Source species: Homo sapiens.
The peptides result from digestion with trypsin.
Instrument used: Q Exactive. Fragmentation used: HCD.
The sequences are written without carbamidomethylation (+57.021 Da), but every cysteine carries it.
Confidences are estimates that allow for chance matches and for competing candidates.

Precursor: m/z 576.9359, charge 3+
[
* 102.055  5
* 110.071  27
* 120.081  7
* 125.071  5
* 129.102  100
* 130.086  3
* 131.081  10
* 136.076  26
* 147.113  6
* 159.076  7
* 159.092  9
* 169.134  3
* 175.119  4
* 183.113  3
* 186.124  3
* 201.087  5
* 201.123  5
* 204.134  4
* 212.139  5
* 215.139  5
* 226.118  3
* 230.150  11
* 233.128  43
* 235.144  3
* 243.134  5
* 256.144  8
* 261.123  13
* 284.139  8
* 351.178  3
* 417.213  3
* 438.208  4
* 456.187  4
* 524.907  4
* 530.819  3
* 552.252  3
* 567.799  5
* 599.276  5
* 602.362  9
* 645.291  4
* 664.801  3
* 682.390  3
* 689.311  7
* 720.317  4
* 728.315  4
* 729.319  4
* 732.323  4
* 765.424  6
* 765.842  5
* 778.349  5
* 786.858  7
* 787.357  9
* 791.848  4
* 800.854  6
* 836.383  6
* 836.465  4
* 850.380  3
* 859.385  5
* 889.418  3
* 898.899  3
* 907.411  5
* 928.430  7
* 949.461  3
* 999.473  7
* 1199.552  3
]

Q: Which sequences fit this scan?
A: SALEEAEASLEHEEGK
P(correct): 99%

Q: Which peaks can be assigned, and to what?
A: 147.113 y1, 204.134 y2, 599.276 y5, 728.315 y6, 928.430 y8, 999.473 y9, 1199.552 y11, 664.801 y12 2+, 729.319 y13 2+, 159.076 b2, 791.848 b15 2+, 129.102 y1-H2O, 130.086 y1-NH3, 186.124 y2-H2O, 720.317 y13-H2O 2+, 131.081 a2, 102.055 imm. E, 110.071 imm. H